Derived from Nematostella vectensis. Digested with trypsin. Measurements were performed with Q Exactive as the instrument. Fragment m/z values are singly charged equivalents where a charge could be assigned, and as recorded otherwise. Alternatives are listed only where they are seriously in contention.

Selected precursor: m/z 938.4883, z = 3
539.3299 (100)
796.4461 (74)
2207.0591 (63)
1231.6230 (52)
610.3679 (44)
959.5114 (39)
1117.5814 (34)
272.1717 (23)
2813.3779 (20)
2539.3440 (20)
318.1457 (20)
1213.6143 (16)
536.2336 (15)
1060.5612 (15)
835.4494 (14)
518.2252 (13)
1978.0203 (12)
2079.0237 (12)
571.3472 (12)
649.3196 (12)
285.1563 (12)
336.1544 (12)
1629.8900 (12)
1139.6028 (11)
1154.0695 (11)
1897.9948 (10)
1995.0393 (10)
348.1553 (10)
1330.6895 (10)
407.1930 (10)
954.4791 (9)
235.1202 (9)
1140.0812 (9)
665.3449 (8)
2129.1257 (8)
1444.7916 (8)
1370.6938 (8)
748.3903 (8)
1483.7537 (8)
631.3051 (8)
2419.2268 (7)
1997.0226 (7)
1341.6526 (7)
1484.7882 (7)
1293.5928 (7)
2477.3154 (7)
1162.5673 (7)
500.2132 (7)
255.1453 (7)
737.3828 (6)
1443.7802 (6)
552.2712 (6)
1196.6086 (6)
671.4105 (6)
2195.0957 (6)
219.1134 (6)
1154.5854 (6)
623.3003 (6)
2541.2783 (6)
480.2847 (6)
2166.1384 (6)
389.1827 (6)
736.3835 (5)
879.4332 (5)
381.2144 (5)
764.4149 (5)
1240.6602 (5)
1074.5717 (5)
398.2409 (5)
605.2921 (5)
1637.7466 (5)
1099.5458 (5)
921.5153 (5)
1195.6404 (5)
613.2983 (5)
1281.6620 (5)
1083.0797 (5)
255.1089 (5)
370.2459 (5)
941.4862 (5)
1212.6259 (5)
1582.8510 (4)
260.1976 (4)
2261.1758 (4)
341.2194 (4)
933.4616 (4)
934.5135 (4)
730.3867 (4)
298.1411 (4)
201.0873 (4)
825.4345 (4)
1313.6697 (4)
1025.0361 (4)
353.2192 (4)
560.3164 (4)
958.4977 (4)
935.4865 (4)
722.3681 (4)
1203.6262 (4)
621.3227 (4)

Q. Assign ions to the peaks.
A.
272.17: y(2)
539.33: y(5)
610.37: y(6)
796.45: y(7)
959.51: y(8)
1060.56: y(9)
1117.58: y(10)
1231.62: y(11)
1330.69: y(12)
1443.78: y(13)
1629.89: y(15)
1897.99: y(17)
1995.04: y(18)
1083.08: y(20)++
1139.60: y(21)++
336.15: b(3)
407.19: b(4)
536.23: b(5)
649.32: b(6)
748.39: b(7)
1370.69: b(13)
1483.75: b(14)
1582.85: b(15)
255.15: y(2)-NH3
1213.61: y(11)-H2O
1313.67: y(12)-NH3
1978.02: y(18)-NH3
1025.04: y(19)-NH3++
1074.57: y(20)-NH3++
2261.18: y(21)-NH3
318.15: b(3)-H2O
389.18: b(4)-H2O
518.23: b(5)-H2O
631.31: b(6)-H2O
730.39: b(7)-H2O
621.32: a(6)
201.09: internal-AE
219.11: internal-FA
235.12: internal-PH
348.16: internal-FAE
665.34: internal-PHMSVL
1444.79: y(13) isotope

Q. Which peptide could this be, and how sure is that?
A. STFAEIVAPHMSVLVNGTYWAPGLPR
Estimated confidence: 99%
Runners-up: nothing close

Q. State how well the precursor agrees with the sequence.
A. The error is +2.1 ppm relative to the theoretical m/z of 938.4863.

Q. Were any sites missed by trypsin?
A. Missed sites: 0.

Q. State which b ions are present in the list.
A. b3, b4, b5, b6, b7, b13, b14 and b15.